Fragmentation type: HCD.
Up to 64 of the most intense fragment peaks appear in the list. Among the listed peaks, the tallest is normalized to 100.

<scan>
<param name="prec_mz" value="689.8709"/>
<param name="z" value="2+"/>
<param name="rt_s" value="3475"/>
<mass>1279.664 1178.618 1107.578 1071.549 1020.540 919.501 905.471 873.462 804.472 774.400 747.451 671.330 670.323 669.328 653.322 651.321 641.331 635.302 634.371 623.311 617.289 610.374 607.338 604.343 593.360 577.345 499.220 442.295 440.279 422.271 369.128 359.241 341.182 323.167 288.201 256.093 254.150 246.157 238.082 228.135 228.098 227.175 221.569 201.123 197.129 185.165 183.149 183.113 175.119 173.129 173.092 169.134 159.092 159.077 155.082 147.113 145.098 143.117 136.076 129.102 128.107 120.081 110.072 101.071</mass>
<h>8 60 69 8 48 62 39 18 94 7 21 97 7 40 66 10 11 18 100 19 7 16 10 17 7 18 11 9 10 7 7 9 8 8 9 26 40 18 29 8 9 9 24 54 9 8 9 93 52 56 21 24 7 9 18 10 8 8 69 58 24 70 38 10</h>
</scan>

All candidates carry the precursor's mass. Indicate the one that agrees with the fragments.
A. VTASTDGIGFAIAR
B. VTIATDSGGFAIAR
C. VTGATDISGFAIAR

Option A. Totals of matched b and y ions: 13 for A, 8 for B and 8 for C.

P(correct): 99%
Identified fragments: y_6+ at 634.37, y_8+ at 804.47, b_2-H2O+ at 183.11, Imm-F at 120.08, y_11+ at 1107.58, y_9+ at 919.50, y_12+ at 1178.62, a_2+ at 173.13, b_2+ at 201.12, y_1+ at 175.12, y_10+ at 1020.54, b_3-H2O+ at 254.15, y_7+ at 747.45, internal-TA at 173.09, y_5+ at 577.35, internal-TA-H2O at 155.08, y_2+ at 246.16, internal-AS at 159.08, y_3+ at 359.24, internal-TA-CO at 145.10, y_13+ at 1279.66, b_4-H2O+ at 341.18, internal-GIG at 228.14